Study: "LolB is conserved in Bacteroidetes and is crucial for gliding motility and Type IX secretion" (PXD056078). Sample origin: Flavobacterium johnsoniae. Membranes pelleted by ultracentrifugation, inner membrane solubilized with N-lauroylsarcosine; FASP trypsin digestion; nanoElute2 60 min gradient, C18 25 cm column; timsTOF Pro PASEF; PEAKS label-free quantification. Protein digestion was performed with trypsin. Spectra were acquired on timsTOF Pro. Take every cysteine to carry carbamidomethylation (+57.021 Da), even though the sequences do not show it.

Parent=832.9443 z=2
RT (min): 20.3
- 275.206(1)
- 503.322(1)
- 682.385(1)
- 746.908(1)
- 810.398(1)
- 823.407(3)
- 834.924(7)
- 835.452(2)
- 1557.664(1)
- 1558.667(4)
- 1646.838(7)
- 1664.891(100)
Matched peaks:
- y2, 275.206
- y4, 503.322
- y11(2+), 682.385
- y12(2+), 746.908
- precursor, 1664.891
Top candidate: TAEYNNKIEVLDKK, 0.90
Molecular formula: C73H121N19O25
Monoisotopic mass: 1663.8781 Da
Explained intensity: 80%
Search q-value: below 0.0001
Protein match: Ribonuclease Y (rny, A5FNQ7)
Residues: 115-128
Observed mass: 1663.874 Da